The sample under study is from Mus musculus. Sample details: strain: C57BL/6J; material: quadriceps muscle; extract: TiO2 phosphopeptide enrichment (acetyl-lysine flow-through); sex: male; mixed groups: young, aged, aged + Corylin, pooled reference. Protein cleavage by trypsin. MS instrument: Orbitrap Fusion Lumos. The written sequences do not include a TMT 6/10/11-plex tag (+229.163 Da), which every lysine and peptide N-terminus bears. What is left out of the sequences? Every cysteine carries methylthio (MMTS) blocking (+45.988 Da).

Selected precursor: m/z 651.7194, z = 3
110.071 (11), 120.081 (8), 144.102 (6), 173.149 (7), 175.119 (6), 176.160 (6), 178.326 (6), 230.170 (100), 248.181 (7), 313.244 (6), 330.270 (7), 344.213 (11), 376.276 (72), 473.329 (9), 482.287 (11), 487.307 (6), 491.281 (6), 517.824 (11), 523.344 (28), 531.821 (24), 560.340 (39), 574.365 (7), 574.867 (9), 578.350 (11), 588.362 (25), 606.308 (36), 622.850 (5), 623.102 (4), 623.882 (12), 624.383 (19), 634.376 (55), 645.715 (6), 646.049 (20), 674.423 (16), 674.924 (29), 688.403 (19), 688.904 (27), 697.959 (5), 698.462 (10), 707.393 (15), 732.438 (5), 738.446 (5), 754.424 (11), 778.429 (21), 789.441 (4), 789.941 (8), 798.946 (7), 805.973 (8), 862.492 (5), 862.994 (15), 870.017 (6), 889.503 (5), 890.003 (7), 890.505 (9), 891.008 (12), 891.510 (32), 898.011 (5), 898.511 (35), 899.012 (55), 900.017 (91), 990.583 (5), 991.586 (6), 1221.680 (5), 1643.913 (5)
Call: NFDKVLAEW[+15.9949]K
Estimated probability: 0.90
Molecular formula: C83[13C]12H148N17[15N]3O23 | Calculated mass: 1952.1340 Da | Intensity explained: 49% | Backbone bonds with an ion: 9 of 9 | Neutral mass: 1952.136 Da | Order not shown by the fragments: none
Annotation: y1 376.276; y2 578.350; y3 707.393; y4 778.429; y5 891.510; y6 990.583; y7++ 674.423; b1 344.213; b2 491.281; b3 606.308; b4++ 482.287; b5++ 531.821; b6++ 588.362; b7++ 623.882; b8++ 688.403; b9++ 789.441; y2-H2O 560.340; p-H2O+++ 645.715; p-NH3+++ 646.049; imm(F) 120.081; whole tag 230.170; b8++ isotope 688.904; b9++ isotope 789.941